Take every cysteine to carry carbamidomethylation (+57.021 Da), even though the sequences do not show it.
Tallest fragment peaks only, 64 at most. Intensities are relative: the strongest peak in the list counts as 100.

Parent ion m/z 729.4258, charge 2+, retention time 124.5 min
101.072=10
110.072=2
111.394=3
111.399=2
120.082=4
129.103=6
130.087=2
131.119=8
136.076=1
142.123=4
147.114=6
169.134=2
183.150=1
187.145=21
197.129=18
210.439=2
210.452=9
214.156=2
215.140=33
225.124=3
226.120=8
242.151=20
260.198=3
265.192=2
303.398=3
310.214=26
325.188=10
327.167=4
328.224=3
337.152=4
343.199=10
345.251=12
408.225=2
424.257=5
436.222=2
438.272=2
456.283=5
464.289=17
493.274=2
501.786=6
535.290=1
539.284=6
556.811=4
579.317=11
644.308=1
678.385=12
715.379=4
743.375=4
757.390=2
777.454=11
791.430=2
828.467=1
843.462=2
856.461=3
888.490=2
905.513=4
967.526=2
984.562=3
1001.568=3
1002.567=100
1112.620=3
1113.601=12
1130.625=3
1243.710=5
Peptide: ITLQPQVVDGFLK (99%)
Mods: none
Theoretical neutral mass: 1456.8290 Da
Backbone bonds with an ion: 10 of 12
From protein: LD37516p (Dmel\CG11771, Q9VC06)
Measured neutral mass: 1456.837 Da
Order not shown by the fragments: I1-T2, G10-F11
Fragment annotation: Q immonium 101.072; F immonium 120.082; y1-H2O 129.103; y1-NH3 130.087; y1 147.114; a2 187.145; b2-H2O 197.129; int LQ-CO 214.156; b2 215.140; int QP 226.120; int LQ 242.151; y2 260.198; b3-H2O 310.214; int PQV 325.188; b3 328.224; int TLQ 343.199; int PQVV 424.257; b4-H2O 438.272; b4 456.283; y4 464.289; y9-NH3(2+) 493.274; y9(2+) 501.786; int PQVVD 539.284; y10-H2O(2+) 556.811; y5 579.317; y6 678.385; y7 777.454; y8-NH3 888.490; y8 905.513; y9-H2O 984.562; y9 1002.567; y10-H2O 1112.620; y10-NH3 1113.601; y10 1130.625; y11 1243.710

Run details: Origin (species): Drosophila melanogaster. The study maps mitochondrial protein methylation in Drosophila larvae using stable isotope labelling of amino acids in flies (methyl-SILAF) on holidic food. These runs appear to test whether folate species contribute methyl groups to proteins: larvae were fed heavy-labelled serine and total lysates were compared with a background run. Enzyme: trypsin. Fragmentation was carried out by HCD.